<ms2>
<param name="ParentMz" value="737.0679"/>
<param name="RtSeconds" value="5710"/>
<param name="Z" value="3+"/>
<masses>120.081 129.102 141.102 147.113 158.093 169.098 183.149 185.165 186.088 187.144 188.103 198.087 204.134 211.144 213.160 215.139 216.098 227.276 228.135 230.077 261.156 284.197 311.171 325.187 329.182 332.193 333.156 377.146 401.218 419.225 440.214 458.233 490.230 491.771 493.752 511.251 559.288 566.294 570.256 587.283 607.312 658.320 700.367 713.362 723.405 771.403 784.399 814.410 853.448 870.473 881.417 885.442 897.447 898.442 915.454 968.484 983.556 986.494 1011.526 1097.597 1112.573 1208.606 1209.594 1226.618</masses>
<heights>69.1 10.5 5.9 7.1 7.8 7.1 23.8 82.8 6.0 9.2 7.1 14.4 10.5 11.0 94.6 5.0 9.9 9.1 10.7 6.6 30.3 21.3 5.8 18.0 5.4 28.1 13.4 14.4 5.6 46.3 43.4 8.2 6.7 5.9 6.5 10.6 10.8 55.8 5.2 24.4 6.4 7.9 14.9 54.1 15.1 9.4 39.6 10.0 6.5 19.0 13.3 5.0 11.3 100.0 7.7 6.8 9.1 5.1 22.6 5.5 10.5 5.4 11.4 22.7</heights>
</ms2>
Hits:
* VLAPINDFINTLNAFFSAGGK	90%
PTMs: none | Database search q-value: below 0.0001 | Order not shown by the fragments: V1-L2, P4-D7
Explained peaks:
147.113,y1
204.134,y2
261.156,y3
332.193,y4
419.225,y5
566.294,y6
713.362,y7
784.399,y8
898.442,y9
1011.526,y10
1112.573,y11
1226.618,y12
213.160,b2
284.197,b3
723.405,b7
870.473,b8
983.556,b9
1097.597,b10
129.102,y1-H2O
401.218,y5-H2O
881.417,y9-NH3
1208.606,y12-H2O
1209.594,y12-NH3
853.448,b8-NH3
185.165,a2
141.102,internal AP-CO
158.093,internal NA-CO
169.098,internal AP
183.149,internal PI-CO
186.088,internal NA
187.144,internal TL-CO
188.103,internal NT-CO
198.087,internal NT-H2O
211.144,internal PI
215.139,internal TL
216.098,internal NT
228.135,internal IN
230.077,internal ND
311.171,internal INT-H2O
325.187,internal PIN
329.182,internal INT
333.156,internal NAF
377.146,internal NDF
440.214,internal PIND
490.230,internal INDF
587.283,internal PINDF
700.367,internal PINDFI
120.081,immonium F

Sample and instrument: Enzymatic digestion was performed using trypsin. Dissociation method: HCD.